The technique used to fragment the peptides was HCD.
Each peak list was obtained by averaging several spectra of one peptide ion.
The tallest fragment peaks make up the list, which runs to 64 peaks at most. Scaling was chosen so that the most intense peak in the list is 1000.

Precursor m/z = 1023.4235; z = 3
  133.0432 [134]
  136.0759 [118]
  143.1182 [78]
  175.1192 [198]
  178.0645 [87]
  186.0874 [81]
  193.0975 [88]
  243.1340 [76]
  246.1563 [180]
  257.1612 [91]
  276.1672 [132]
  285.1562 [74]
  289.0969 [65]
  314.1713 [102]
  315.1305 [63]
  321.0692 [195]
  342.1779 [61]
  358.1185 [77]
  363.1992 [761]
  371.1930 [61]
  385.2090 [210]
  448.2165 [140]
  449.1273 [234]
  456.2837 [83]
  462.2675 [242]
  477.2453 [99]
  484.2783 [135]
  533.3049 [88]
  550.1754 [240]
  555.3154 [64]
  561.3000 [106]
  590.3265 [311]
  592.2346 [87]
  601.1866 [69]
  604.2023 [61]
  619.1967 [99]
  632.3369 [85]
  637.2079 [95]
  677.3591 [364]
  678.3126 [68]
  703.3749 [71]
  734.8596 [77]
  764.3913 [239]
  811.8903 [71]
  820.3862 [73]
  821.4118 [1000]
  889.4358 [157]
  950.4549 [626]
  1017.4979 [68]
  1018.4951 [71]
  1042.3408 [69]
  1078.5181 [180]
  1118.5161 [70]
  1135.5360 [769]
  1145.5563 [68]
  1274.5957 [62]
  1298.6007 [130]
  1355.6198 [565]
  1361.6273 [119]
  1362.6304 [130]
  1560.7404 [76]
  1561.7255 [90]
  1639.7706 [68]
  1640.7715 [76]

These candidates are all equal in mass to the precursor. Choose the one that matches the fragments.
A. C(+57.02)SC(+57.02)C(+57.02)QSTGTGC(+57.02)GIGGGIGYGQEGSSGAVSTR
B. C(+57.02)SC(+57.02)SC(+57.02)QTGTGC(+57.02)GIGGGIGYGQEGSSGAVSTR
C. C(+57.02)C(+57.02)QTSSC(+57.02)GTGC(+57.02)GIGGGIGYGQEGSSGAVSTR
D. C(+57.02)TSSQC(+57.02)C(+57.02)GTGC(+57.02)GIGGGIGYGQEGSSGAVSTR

Candidate C, C(+57.02)C(+57.02)QTSSC(+57.02)GTGC(+57.02)GIGGGIGYGQEGSSGAVSTR. The b and y ions that match come to 19 for A, 19 for B, 23 for C and 19 for D.

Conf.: 0.99
Fragment annotation: a1 133.0432 | imm. Y 136.0759 | y1 175.1192 | internal-GQ 186.0874 | y2 276.1672 | internal-GIGG 285.1562 | internal-C(+57.02)Q 289.0969 | internal-GQE 315.1305 | b2 321.0692 | y3 363.1992 | b3 449.1273 | y4 462.2675 | y5 533.3049 | b4 550.1754 | y6 590.3265 | b5-18 619.1967 | b5 637.2079 | y7 677.3591 | y14(2+) 678.3126 | y15(2+) 734.8596 | y8 764.3913 | y18(2+) 820.3862 | y9 821.4118 | y10 950.4549 | b9 1042.3408 | y11 1078.5181 | y12-17 1118.5161 | y12 1135.5360 | y13 1298.6007 | y14 1355.6198 | y18 1639.7706 | y18 iso1 1640.7715